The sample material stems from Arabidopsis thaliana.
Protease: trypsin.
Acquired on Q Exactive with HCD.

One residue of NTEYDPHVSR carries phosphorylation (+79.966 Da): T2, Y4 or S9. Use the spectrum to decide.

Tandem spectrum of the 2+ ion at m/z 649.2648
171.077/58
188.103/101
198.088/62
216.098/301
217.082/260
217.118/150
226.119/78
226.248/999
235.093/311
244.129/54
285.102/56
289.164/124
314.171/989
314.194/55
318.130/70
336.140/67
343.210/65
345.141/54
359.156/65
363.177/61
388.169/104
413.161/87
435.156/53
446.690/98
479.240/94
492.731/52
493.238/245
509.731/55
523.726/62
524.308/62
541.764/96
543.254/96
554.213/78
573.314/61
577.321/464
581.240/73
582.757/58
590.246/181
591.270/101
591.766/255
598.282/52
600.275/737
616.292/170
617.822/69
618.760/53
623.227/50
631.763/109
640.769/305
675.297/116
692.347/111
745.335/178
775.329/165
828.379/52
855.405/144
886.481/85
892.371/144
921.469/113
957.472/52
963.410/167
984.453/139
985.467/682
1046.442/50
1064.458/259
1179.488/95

The modification is located at S9, i.e. NTEYDPHVS(+79.97)R. Take b_5 at 623.227 and y_5 at 675.297: this evidence fits S9 and not Y4. The site that agrees with b_2 at 216.098, b_3 at 345.141 and y_5 at 675.297 is S9 and not T2.

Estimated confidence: high, 99%
Marked peaks: 675.297 y_5, 216.098 b_2, 345.141 b_3, 623.227 b_5, 343.210 y_3-H3PO4, 577.321 y_5-H3PO4, 289.164 y_5-H3PO4++, 692.347 y_6-H3PO4, 855.405 y_7-H3PO4, 984.453 y_8-H3PO4, 492.731 y_8-H3PO4++, 543.254 y_9-H3PO4++, 198.088 b_2-H2O, 188.103 a_2, 600.275 prec-H3PO4++